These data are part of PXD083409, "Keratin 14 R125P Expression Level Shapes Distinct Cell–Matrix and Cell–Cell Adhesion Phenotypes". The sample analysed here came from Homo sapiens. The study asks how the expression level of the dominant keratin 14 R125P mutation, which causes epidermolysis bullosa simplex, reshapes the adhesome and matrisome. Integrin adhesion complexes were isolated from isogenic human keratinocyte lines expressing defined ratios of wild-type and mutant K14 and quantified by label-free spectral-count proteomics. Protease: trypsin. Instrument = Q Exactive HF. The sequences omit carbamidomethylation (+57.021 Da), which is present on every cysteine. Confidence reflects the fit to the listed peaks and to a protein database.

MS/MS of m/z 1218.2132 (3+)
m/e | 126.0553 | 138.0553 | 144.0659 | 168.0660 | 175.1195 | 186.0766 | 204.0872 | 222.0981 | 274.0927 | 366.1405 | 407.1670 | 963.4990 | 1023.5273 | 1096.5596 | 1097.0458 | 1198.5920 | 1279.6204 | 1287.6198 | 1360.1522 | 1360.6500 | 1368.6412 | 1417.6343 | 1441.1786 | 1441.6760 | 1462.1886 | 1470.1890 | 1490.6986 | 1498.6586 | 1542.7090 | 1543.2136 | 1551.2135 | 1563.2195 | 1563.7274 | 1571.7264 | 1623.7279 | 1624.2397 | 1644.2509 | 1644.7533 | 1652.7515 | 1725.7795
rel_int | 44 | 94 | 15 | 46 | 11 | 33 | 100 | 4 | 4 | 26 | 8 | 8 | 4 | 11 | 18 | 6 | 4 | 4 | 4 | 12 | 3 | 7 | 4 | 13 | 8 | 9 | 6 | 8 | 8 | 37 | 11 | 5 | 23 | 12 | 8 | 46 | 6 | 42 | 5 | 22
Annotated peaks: no assignments
Peptide matches: no peptide assigned
Neutral mass: 3651.618 Da